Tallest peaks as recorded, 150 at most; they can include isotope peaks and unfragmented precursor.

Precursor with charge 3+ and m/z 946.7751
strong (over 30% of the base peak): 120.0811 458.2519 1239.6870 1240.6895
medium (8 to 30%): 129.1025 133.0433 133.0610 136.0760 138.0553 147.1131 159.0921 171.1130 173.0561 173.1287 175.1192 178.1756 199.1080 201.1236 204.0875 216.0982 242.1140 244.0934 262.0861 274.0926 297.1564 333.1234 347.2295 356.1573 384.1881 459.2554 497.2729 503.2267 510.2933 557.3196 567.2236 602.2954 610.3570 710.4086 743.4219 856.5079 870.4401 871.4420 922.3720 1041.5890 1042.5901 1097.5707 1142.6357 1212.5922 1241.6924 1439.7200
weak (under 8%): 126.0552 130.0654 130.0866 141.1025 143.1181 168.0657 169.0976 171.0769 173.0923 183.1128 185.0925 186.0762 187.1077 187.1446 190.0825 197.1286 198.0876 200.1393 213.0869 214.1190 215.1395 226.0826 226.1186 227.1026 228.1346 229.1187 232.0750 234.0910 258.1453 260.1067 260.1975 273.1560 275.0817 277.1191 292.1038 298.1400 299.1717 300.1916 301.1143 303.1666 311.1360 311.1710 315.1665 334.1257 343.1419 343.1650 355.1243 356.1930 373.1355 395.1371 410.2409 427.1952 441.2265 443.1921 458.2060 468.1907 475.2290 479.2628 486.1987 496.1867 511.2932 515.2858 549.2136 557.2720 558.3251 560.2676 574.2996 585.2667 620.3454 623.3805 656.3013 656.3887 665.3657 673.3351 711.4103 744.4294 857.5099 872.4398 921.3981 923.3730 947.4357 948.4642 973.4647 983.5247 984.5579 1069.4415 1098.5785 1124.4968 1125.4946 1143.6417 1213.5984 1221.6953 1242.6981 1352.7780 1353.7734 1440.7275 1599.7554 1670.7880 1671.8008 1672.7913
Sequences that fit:
1. TC(cam)AYAPSGNFVAC(cam)GGLDNIC(cam)SIYSLK [near certain]
Formula: C122H188N32O40S3
Calculated mass: 2837.2823 Da
Backbone bonds with an ion: 19 of 25
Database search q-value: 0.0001
Identified fragments:
- 120.0811: Imm-F
- 129.1025: y_1-H2O
- 130.0866: y_1-NH3
- 133.0433: Imm-C(cam)
- 136.0760: Imm-Y
- 147.1131: y_1
- 228.1346: int. GGL
- 234.0910: a_2
- 242.1140: int. PSG
- 260.1975: y_2
- 262.0861: b_2
- 275.0817: int. C(cam)GG
- 333.1234: b_3
- 334.1257: b_3 M+1
- 347.2295: y_3
- 356.1573: int. PSGN
- 395.1371: int. C(cam)AY
- 468.1907: a_4
- 496.1867: b_4
- 503.2267: int. PSGNF
- 510.2933: y_4
- 511.2932: y_4 M+1
- 549.2136: b_5-H2O
- 567.2236: b_5
- 602.2954: int. PSGNFV
- 623.3805: y_5
- 710.4086: y_6
- 711.4103: y_6 M+1
- 870.4401: y_7
- 871.4420: y_7 M+1
- 872.4398: y_7 M+2
- 922.3720: b_9
- 923.3730: b_9 M+1
- 983.5247: y_8
- 1069.4415: b_10
- 1097.5707: y_9
- 1098.5785: y_9 M+1
- 1212.5922: y_10
- 1213.5984: y_10 M+1
- 1439.7200: y_13
- 1440.7275: y_13 M+1
- 1599.7554: y_14
- 1670.7880: y_15
- 1671.8008: y_15 M+1
- 1672.7913: y_15 M+2
Probable second peptide in the scan: TVVNTITGSTNVGDQLPTGQLSVVPWR (3+), giving y_1 175.1192, b_2 201.1236, b_3 300.1916, y_3 458.2519, b_5 515.2858, y_4 557.3196, y_5 656.3887, y_6 743.4219, y_7 856.5079, y_8 984.5579, y_9 1041.5890, y_10 1142.6357, y_11 1239.6870, y_12 1352.7780

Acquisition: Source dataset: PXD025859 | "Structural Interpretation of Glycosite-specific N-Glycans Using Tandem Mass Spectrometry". Recorded for this sample: organism: Mus musculus; material: brain; treatment: hexosaminidase. enzyme=trypsin. Spectra from Orbitrap Fusion Lumos, fragmentation method HCD.